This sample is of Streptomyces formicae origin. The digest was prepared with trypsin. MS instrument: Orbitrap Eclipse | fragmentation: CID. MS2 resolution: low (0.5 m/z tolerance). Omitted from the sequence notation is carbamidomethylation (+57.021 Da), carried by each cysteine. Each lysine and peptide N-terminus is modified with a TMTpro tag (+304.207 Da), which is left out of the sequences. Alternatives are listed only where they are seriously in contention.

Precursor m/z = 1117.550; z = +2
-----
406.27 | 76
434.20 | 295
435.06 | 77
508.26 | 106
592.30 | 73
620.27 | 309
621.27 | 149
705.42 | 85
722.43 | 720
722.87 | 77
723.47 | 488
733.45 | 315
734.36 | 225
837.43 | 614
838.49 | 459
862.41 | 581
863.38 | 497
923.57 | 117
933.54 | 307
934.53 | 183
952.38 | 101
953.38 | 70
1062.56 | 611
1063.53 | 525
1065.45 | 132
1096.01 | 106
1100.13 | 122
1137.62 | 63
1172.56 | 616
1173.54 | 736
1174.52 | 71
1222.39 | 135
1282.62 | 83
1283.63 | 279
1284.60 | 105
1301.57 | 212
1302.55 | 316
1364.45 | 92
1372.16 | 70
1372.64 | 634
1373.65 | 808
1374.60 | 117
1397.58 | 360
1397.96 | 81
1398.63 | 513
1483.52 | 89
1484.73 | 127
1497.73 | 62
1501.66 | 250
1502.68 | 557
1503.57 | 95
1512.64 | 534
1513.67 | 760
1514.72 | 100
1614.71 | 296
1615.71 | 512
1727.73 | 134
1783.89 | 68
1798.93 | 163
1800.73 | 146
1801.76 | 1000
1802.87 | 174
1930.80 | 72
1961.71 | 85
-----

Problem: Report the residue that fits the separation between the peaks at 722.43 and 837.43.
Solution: The gap equals 115.00 and corresponds to aspartate (D), which has a residue mass of 115.03.

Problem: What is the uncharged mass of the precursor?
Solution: Taking the proton mass 1.00728 off the m/z and then multiplying by 2 gives 2233.085 Da.

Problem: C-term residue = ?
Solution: Arginine, symbol R.

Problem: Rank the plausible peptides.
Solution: EWLEAEGYDDTIAYVR - 99%

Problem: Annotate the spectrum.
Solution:
| m/z | ion |
|---|---|
| 722.43 | y6 |
| 1372.64 | y12 |
| 1172.56 | y10 |
| 837.43 | y7 |
| 1062.56 | b6 |
| 862.41 | b4 |
| 1512.64 | b10 |
| 1063.53 | b6 iso1 |
| 1397.58 | b9 |
| 733.45 | b3 |
| 620.27 | b2 |
| 933.54 | b5 |
| 1614.71 | y14 |
| 434.20 | b1 |
| 1283.63 | y11-H2O |
| 1501.66 | y13 |
| 1301.57 | y11 |
| 934.53 | b5 iso1 |
| 1800.73 | y15 |
| 1484.73 | y13-NH3 or a10 |
| 508.26 | y4 |
| 952.38 | y8 |
| 705.42 | a3 or y6-NH3 |
| 1282.62 | b8 |
| 435.06 | b1 iso1 |
| 406.27 | a1 |
| 592.30 | a2 |
| 953.38 | y8 iso1 |
| 1783.89 | y15-NH3 |

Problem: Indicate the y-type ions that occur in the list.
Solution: y4, y6, y7, y8, y10, y11, y12, y13, y14 and y15.

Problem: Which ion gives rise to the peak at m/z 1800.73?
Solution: The ion at m/z 1800.73 is y15, corresponding to the last 15 residues (WLEAEGYDDTIAYVR), charge 1+.